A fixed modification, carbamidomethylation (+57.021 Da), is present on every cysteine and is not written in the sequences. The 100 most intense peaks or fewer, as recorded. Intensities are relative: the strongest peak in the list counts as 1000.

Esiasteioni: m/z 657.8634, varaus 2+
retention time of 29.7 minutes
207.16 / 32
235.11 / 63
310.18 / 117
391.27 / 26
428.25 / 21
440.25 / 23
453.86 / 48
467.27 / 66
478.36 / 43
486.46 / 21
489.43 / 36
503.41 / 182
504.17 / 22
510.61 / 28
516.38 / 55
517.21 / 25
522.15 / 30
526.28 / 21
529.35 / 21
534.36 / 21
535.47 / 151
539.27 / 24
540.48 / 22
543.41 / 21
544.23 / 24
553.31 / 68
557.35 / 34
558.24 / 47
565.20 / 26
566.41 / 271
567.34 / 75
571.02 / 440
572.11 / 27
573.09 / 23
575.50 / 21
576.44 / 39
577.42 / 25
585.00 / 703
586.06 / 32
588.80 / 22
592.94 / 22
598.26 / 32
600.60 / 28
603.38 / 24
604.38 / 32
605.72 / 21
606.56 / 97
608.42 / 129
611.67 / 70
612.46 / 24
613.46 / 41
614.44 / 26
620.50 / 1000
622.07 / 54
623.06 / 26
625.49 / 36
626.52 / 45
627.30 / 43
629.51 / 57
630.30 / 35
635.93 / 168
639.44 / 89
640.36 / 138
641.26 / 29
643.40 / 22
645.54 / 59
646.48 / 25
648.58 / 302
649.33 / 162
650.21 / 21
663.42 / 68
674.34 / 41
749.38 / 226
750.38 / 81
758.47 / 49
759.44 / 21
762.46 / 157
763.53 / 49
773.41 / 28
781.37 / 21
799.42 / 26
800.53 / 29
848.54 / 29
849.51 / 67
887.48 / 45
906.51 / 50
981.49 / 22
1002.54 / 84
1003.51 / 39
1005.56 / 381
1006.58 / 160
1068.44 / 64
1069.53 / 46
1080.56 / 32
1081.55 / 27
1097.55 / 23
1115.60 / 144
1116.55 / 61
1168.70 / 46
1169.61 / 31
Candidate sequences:
#1 VPNRVPVSGVYAG, secure
Precursor mass error: +2.3 ppm
Matched intensity: 51%
Cleavages seen: 10 of 12
Order not shown by the fragments: P2-R4
Annotation: 310.18 y3 | 391.27 y4-18 | 467.27 b4 | 553.31 y6 | 566.41 b5 | 567.34 b5 iso1 | 585.00 b11^2 | 608.42 y12^2 | 620.50 b12^2 | 648.58 prec-18^2 | 663.42 b6 | 749.38 y8 | 750.38 y8 iso1 | 762.46 b7 | 763.53 b7 iso1 | 848.54 y9 | 849.51 b8 | 906.51 b9 | 1005.56 b10 | 1006.58 b10 iso1 | 1168.70 b11 | 1169.61 b11 iso1

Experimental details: Sample details: run type: standard; material: synthetic tryptic peptide pool. MS2 spectra: CID, acquired on Orbitrap Fusion ETD. Fragments were measured at unit resolution, so match them within 0.5 m/z. No biological sample was used; the peptides were synthesised.